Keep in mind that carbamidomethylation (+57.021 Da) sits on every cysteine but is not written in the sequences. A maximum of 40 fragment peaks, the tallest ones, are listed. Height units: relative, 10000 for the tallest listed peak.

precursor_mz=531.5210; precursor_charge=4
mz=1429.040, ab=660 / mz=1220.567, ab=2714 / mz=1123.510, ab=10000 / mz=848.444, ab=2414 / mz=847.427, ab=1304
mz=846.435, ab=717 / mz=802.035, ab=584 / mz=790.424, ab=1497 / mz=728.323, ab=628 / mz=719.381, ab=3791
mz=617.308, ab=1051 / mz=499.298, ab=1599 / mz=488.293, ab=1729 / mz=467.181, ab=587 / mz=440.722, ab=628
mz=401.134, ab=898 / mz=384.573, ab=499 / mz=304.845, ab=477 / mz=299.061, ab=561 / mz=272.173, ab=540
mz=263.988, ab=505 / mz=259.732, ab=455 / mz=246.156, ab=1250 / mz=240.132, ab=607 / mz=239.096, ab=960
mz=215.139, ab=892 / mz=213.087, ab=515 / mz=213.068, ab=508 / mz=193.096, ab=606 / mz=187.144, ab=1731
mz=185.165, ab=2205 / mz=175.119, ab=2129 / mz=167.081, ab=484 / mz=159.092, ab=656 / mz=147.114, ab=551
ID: RADEAHSIGADPLAGYLNPR
Conf.: fairly confident, 90%
Lower-ranked matches: -
Theoretical neutral mass: 2122.0556 Da
Matched intensity: 50%
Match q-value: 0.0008
Residues whose order the peaks leave open: R1-I8, G9-D11, G15-Y16, L17-N18
Assignments: 175.119 -> y(1), 213.087 -> int. DP, 272.173 -> y(2), 440.722 -> b(8) 2+, 499.298 -> y(4), 719.381 -> y(6), 790.424 -> y(7), 1123.510 -> b(11), 1220.567 -> b(12)

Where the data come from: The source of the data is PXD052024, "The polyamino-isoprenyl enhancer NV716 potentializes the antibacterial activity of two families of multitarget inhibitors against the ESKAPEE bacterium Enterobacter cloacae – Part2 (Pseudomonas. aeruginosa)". The sample originates from Pseudomonas aeruginosa BWHPSA046. Lysate (1 mg/mL) incubated with CyC32yne 200 µM or DMSO overnight; click reaction with desthiobiotin-PEG3-azide; acetone precipitation; streptavidin enrichment; in-gel trypsin digestion; nanoLC-MS/MS on Q Exactive Plus (HCD). Sample details: strain: PAO1; material: total cell lysate; extract: streptavidin enrichment of desthiobiotin-clicked proteins. The enzyme used for digestion was trypsin. The instrument used was Q Exactive Plus. Fragment peaks have been charge-reduced to 1+ wherever their charge could be determined.